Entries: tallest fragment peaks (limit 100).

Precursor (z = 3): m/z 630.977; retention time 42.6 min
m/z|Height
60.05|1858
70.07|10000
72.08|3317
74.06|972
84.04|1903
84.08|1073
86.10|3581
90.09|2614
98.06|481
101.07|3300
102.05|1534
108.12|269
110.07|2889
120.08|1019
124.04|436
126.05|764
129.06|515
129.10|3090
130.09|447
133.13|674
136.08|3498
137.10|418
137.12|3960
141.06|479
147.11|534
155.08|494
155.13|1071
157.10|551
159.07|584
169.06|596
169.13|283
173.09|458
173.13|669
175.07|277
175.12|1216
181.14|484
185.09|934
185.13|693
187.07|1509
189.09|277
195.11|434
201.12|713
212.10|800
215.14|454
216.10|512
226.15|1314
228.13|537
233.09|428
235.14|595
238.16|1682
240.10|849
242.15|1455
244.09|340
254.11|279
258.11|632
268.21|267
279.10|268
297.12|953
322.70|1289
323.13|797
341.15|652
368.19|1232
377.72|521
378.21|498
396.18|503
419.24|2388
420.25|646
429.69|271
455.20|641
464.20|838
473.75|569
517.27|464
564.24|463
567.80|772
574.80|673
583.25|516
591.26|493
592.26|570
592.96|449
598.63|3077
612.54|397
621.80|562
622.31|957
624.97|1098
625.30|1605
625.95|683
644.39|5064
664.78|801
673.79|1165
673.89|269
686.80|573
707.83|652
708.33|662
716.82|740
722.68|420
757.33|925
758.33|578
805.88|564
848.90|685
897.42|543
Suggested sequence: PPSSSSVDTSSSQPKPFR [very high, 99%]
Mods: none
Chemical formula: C80H127N23O30
Taxon: Homo sapiens
Observed mass: 1889.909 Da
Order taken from the database: S3-V7, S11-Q13, P14-K15, P16-F17
Assigned peaks: S immonium (60.05); P immonium (70.07); V immonium (72.08); T immonium (74.06); Q-NH3 immonium (84.04); K-NH3 immonium (84.08); Q immonium (101.07); F immonium (120.08); y_1 (175.12); b_2 (195.11); y_5++ (322.70); y_6-NH3++ (378.21); y_3 (419.24); y_8++ (473.75); y_9++ (517.27); y_10++ (567.80); y_17+++ (598.63); precursor-H2O+++ (624.97); y_11++ (625.30); y_5 (644.39); b_8 (757.33); y_16++ (848.90); y_17++ (897.42)

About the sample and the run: Sample from Homo sapiens. Sample details: strain: U2OS; material: cells; extract: membrane fraction; method: SILAC labelling, Q Exactive. Fragmentation type: HCD.